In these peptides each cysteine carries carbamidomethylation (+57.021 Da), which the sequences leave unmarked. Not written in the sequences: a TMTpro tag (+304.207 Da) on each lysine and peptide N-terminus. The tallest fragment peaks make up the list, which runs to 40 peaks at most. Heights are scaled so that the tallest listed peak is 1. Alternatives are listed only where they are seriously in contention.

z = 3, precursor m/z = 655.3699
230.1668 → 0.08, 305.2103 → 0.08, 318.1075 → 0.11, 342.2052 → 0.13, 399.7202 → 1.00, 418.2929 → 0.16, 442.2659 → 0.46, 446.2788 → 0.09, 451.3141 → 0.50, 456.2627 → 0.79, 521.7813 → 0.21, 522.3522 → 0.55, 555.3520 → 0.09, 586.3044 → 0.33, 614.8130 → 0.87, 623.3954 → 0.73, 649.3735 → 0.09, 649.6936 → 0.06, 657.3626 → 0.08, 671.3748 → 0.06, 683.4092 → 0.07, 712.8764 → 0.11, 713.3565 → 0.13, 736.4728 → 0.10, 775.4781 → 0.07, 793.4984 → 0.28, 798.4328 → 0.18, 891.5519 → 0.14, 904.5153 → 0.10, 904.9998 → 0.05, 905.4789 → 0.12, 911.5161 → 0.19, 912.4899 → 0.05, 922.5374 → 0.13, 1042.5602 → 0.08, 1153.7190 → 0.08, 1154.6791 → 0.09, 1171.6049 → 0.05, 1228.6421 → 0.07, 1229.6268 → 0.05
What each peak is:
y1 451.3141
y2 522.3522
y3 623.3954
y4 736.4728
y5 793.4984
y6 922.5374
b1 442.2659
b2 555.3520
b3 683.4092
b3 2+ 342.2052
b4 798.4328
b4 2+ 399.7202
b5 911.5161
b5 2+ 456.2627
b6 1042.5602
b6 2+ 521.7813
b7 1171.6049
b7 2+ 586.3044
b8 2+ 614.8130
y5-H2O 775.4781
b10-H2O 2+ 712.8764
b10-NH3 2+ 713.3565
parent-H2O 3+ 649.3735
parent-NH3 3+ 649.6936
MEG internal 318.1075
intact tag 305.2103
Rank 1: HLQDLMEGLTAK
ID confidence: firm
Modified residues: only the fixed ones
Chemical formula: C74[13C]14H148N18[15N]4O25S
Calculated monoisotopic mass: 1963.1058 Da
Backbone bonds with an ion: 11 of 11
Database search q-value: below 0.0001
Neutral mass: 1963.088 Da
Order not fixed by the main ion series: none

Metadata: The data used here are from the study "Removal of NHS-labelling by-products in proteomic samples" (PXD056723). The study's record names Homo sapiens and Bos taurus. Conditions of this sample: strain: Expi293; material: cell line tryptic peptides; treatment: Tris quench. Proteins were proteolysed with trypsin. The instrument was Orbitrap Ascend, and the fragmentation method was HCD.